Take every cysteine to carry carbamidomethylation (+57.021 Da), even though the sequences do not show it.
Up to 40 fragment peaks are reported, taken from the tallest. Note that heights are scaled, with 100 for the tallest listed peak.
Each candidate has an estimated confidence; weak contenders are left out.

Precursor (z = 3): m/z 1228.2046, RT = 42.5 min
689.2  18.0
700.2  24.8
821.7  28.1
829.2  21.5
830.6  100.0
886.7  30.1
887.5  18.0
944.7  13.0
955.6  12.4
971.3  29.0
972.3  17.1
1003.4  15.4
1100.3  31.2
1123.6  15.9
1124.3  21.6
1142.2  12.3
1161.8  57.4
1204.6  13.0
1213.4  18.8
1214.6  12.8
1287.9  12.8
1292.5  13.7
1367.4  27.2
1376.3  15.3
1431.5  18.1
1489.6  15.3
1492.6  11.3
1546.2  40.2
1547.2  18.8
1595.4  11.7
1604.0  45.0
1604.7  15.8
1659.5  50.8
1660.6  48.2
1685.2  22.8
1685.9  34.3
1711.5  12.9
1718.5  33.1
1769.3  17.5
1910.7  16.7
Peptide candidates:
* AEIYDNDEGTEYHEEDIPADYLEAAEEWHTK (prob. 99%)
Modifications: none
Elemental formula: C161H224N38O62
Error: +10.2 ppm
Bond coverage: 20 of 30
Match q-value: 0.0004
Precursor neutral mass: 3681.592 Da
Peak annotations:
689.2  18.0 <b(6)-NH3+ or y(11)++>
700.2  24.8 <y(5)+>
821.7  28.1 <n/a>
829.2  21.5 <y(6)+>
830.6  100.0 <y(14)++>
886.7  30.1 <y(15)++>
887.5  18.0 <n/a>
944.7  13.0 <y(16)++>
955.6  12.4 <b(16)++>
971.3  29.0 <y(8)+>
972.3  17.1 <y(8)+ M+1>
1003.4  15.4 <b(17)-H2O++>
1100.3  31.2 <y(9)+>
1123.6  15.9 <n/a>
1124.3  21.6 <n/a>
1142.2  12.3 <y(19)++>
1161.8  57.4 <y(29)+++>
1204.6  13.0 <y(30)+++>
1213.4  18.8 <y(10)+>
1214.6  12.8 <y(10)+ M+1>
1287.9  12.8 <y(21)++>
1292.5  13.7 <b(22)++>
1367.4  27.2 <y(23)++>
1376.3  15.3 <y(11)+>
1431.5  18.1 <y(24)++>
1489.6  15.3 <y(25)++>
1492.6  11.3 <n/a>
1546.2  40.2 <y(26)++>
1547.2  18.8 <n/a>
1595.4  11.7 <n/a>
1604.0  45.0 <y(27)++>
1604.7  15.8 <n/a>
1659.5  50.8 <y(14)+>
1660.6  48.2 <y(14)+ M+1>
1685.2  22.8 <y(28)++>
1685.9  34.3 <n/a>
1711.5  12.9 <n/a>
1718.5  33.1 <b(29)++>
1769.3  17.5 <n/a>
1910.7  16.7 <b(16)+>

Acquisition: Sample from Trichococcus patagoniensis. Conditions of this sample: strain: DSM 18806T; material: cells; treatment: growth at 30 °C; extract: French press lysate, in-gel tryptic digest; fraction: gel slice a. Proteins were subjected to digestion with trypsin. The instrument in this experiment was LTQ Orbitrap; ions were fragmented by CID. Fragment masses are of low resolution, good to about 0.5 m/z.